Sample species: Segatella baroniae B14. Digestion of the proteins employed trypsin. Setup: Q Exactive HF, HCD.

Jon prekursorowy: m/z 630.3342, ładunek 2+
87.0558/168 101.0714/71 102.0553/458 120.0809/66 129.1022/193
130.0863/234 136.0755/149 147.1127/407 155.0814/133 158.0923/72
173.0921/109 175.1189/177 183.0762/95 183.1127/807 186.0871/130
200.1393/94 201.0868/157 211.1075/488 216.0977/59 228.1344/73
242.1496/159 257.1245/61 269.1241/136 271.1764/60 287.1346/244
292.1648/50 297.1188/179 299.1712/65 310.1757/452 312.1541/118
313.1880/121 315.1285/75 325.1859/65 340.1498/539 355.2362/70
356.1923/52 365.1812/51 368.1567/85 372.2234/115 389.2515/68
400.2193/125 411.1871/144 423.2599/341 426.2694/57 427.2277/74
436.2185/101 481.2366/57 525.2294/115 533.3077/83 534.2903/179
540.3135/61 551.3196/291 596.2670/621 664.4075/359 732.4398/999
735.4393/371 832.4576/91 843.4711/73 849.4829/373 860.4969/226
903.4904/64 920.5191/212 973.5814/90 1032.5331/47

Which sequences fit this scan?
[-17.0265]-QVEANALQLYK
Probability: 99%

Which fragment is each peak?
m/z 87.0558: N immonium
m/z 101.0714: Q immonium
m/z 102.0553: E immonium
m/z 129.1022: y1-H2O
m/z 130.0863: y1-NH3
m/z 136.0755: Y immonium
m/z 147.1127: y1
m/z 158.0923: internal AN-CO
m/z 173.0921: internal EA-CO
m/z 183.0762: internal EA-H2O
m/z 183.1127: a2
m/z 186.0871: internal AN
m/z 201.0868: internal EA
m/z 211.1075: b2
m/z 242.1496: internal LQ
m/z 257.1245: internal ANA
m/z 292.1648: y2-H2O
m/z 297.1188: internal EAN-H2O
m/z 299.1712: internal NAL
m/z 310.1757: y2
m/z 312.1541: a3
m/z 313.1880: internal ALQ
m/z 315.1285: internal EAN
m/z 340.1498: b3
m/z 355.2362: internal LQL
m/z 411.1871: b4
m/z 423.2599: y3
m/z 426.2694: internal ALQL
m/z 427.2277: internal NALQ
m/z 525.2294: b5
m/z 533.3077: y4-H2O
m/z 534.2903: y4-NH3
m/z 551.3196: y4
m/z 596.2670: b6
m/z 664.4075: y5
m/z 735.4393: y6
m/z 832.4576: y7-NH3
m/z 849.4829: y7
m/z 903.4904: y8-NH3
m/z 920.5191: y8
m/z 1032.5331: y9-NH3

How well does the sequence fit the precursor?
-1.5 ppm, based on a calculated m/z of 630.3352.